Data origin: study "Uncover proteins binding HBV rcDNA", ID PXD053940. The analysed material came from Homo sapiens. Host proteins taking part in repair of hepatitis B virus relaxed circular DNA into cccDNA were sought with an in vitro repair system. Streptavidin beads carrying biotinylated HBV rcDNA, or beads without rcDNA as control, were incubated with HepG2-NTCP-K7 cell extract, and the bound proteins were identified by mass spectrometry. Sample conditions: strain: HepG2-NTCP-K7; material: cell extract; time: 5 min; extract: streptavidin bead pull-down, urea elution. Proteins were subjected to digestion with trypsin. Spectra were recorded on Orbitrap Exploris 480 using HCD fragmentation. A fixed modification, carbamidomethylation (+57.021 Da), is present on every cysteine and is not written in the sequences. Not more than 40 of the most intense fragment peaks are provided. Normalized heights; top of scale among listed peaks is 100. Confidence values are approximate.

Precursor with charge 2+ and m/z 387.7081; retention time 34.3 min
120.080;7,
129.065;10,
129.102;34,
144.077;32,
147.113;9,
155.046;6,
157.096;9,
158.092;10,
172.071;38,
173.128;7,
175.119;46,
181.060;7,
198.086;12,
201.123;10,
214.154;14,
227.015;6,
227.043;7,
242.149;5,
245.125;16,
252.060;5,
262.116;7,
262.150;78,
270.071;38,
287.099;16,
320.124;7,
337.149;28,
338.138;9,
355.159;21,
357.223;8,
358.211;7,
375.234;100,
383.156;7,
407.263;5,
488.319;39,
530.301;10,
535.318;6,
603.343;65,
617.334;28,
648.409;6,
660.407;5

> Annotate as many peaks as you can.
y1 +R	175.119
y2 +S	262.150
y3 +L	375.234
y4 +L	488.319
y5 +D	603.343
b2 +GN	172.071
b3 +D	287.099
y1-NH3	158.092
y2-NH3	245.125
y3-H2O	357.223
y3-NH3	358.211
b2-NH3	155.046
b3-NH3	270.071
b4-NH3	383.156
a2	144.077
int. LS-CO	173.128
int. LS	201.123

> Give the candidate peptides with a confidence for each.
GNDLLSR
Est. probability: 99%

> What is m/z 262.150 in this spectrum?
At m/z 262.150 the ion is y2, which denotes the last 2 residues (SR), charge 1+.

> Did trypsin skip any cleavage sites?
Zero missed sites.